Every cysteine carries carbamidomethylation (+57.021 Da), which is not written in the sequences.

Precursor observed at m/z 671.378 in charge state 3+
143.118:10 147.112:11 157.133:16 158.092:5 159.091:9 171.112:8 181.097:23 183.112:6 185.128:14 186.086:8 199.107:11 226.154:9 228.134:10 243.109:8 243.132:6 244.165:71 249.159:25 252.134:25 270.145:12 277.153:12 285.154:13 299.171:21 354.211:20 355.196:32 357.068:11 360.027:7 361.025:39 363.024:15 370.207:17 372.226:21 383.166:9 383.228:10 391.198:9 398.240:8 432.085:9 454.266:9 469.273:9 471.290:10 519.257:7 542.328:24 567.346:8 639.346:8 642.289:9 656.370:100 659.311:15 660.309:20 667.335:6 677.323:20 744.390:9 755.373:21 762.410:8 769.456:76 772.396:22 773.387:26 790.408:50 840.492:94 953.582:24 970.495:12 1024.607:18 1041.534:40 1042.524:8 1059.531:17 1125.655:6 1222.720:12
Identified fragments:
656.370,y6
840.492,y8
769.456,y7
244.165,y2
790.408,b7
1041.534,b10-H2O
355.196,y3-NH3
773.387,b7-NH3
252.134,PTA-H2O internal
249.159,a2
953.582,y9
542.328,y5
181.097,PT-H2O internal
772.396,b7-H2O
372.226,y3
299.171,AIN internal
354.211,y3-H2O
677.323,b6
1024.607,y10
370.207,AINA internal
1059.531,b10
157.133,AI-CO internal
659.311,b6-H2O
185.128,AI internal
285.154,NAV internal
1222.720,y12
270.145,PTA internal
970.495,b9-H2O
277.153,b2
147.112,y1
199.107,PT internal
471.290,y4
143.118,AV-CO internal
383.228,IPTA internal
228.134,IN internal
454.266,y4-NH3
226.154,y2-H2O
391.198,b3
1042.524,b10-NH3
171.112,AV internal
762.410,a7
186.086,QG internal
398.240,INAV internal
567.346,PTAIAI internal
243.109,NQ internal
639.346,y6-NH3
519.257,b4
1125.655,y11
158.092,QG-CO internal
Peptide: IYNQGTIPTAIAINAVQPK - very high
Mods: none; Formula: C91H150N24O27; Monoisotopic mass: 2011.1102 Da; Share of listed intensity explained: 85%; Bond coverage: 16 of 18; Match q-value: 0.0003

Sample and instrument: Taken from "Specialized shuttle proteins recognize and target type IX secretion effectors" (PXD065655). The analysed material came from Flavobacterium johnsoniae. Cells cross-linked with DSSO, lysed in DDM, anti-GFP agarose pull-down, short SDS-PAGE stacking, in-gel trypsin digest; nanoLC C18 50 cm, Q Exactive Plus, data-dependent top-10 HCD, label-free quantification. Recorded for this sample: strain: CJ1827 (streptomycin-resistant derivative of ATCC 17061); material: cell lysate; medium: Casitone Yeast Extract (CYE); extract: anti-GFP co-immunoprecipitation after DSSO cross-linking. Protease for the digest: trypsin. Mass spectrometer: Q Exactive Plus. Processing: isotope clusters collapsed and converted to charge 1; other peaks left as measured.